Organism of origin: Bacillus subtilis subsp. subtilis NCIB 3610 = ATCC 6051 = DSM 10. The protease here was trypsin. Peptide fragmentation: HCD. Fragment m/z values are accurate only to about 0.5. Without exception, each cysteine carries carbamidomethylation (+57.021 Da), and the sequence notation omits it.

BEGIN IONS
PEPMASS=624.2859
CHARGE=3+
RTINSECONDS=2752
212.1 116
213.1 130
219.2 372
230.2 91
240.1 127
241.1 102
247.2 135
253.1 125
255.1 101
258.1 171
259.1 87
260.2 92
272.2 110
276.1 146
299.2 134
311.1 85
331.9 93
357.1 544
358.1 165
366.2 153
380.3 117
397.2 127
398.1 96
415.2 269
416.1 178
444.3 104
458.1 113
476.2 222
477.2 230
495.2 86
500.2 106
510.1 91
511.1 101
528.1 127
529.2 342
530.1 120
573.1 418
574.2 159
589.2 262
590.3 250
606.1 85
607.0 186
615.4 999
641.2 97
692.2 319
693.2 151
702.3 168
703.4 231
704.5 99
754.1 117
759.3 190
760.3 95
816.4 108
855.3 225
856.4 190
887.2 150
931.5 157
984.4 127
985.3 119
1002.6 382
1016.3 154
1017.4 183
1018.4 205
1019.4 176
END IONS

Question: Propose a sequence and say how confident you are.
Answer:
#1 DRWDWQEYYGDPLK - confident

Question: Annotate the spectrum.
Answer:
357.1	y3
573.1	b4
529.2	y5
692.2	y6
855.3	y7
759.3	b5
358.1	y3 iso1
574.2	b4 iso1
1016.3	b7
693.2	y6 iso1
887.2	b6
984.4	y8
530.1	y5 iso1
380.3	b5++
458.1	b3
444.3	b6++
760.3	b5 iso1
260.2	y2

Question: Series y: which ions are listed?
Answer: y2, y3, y5, y6, y7 and y8.